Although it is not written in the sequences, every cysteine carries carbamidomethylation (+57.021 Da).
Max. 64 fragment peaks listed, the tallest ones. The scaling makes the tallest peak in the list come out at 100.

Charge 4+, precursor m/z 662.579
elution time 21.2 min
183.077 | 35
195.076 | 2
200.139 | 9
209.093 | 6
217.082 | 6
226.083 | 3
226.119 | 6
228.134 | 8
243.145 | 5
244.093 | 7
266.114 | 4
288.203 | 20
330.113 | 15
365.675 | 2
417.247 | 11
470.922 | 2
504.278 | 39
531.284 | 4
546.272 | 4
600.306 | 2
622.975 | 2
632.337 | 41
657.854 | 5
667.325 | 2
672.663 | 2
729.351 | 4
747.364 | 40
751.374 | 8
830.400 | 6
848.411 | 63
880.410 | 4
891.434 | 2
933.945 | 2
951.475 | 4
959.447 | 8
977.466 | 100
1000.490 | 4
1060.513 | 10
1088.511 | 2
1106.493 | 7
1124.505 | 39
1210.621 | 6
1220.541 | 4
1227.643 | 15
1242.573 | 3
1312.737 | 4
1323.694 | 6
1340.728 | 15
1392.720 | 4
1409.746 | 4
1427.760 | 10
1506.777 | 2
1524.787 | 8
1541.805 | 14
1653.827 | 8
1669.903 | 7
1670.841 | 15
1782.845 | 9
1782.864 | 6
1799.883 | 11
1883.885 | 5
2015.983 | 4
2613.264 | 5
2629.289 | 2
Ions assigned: 288.203 y2 +IR, 417.247 y3 +E, 504.278 y4 +S, 632.337 y5 +Q, 747.364 y6 +D, 848.411 y7 +T, 1106.493 y9 +EE, 1220.541 y10 +N, 243.145 b2 +NK, 600.306 b5 +NKD, 1227.643 b11, 1340.728 b12 +L, 1427.760 b13 +S, 1541.805 b14 +N, 1670.841 b15 +E, 1799.883 b16 +E, 672.663 b18³⁺ +TD, 729.351 y6-H2O, 365.675 y6-NH3²⁺, 830.400 y7-H2O, 959.447 y8-H2O, 226.119 b2-NH3, 1210.621 b11-NH3, 1323.694 b12-NH3, 1409.746 b13-H2O, 1524.787 b14-NH3, 1653.827 b15-NH3, 1782.864 b16-NH3, 1312.737 a12, 200.139 int(NL-CO), 217.082 int(TD), 226.083 int(NE-H2O), 228.134 int(NL), 244.093 int(NE)
ID: NKNKDASKNLNLSNEETDQSEIR (confidence 99%)
Chemical formula: C106H179N35O44 | Calculated mass: 2646.2845 Da | Intensity explained: 58% | Cleavages seen: 13 of 22 | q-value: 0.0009

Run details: The sample is from Homo sapiens. The peptides come from proteins digested with trypsin. Data were collected with HCD fragmentation on Q Exactive.